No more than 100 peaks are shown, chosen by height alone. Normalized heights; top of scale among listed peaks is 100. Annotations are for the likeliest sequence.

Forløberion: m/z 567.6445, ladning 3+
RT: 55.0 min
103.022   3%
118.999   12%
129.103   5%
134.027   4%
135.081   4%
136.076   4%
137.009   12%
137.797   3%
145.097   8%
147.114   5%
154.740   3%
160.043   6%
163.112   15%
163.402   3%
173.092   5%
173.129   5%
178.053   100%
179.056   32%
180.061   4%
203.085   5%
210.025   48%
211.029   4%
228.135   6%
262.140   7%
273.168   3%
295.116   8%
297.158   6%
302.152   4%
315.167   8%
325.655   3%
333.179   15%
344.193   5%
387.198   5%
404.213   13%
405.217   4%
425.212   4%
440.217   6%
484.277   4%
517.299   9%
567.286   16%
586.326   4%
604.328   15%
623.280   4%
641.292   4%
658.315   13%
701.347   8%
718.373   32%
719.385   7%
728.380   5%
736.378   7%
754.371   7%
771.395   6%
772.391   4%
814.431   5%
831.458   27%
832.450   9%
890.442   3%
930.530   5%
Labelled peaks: y1 = 147.114 | y2 = 262.140 | y3 = 333.179 | y4 = 404.213 | y5 = 517.299 | y6 = 604.328 | y7 = 718.373 | y8 = 831.458 | y9 = 930.530 | b2 = 173.092 | b4 = 387.198 | b7 = 658.315 | b8 = 771.395 | y1-H2O = 129.103 | y3-H2O = 315.167 | y6-H2O = 586.326 | y7-NH3 = 701.347 | y8-NH3 = 814.431 | b7-NH3 = 641.292 | b8-NH3 = 754.371 | a2 = 145.097 | y4+i = 405.217
Proposed sequence: TAGR(cit)GVDLVLNSLAADK
Reliability: 90%
Other contenders: none
Formula: C72H125N21O26 | Theoretical neutral mass: 1699.9105 Da | Intensity explained: 36% | Bond coverage: 12 of 16 | Precursor neutral mass: 1699.912 Da | Order taken from the database: T1-A2, G3-R4, G5-D7

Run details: Protease for the digest: trypsin. Fragment spectra were generated by HCD and measured on Q Exactive.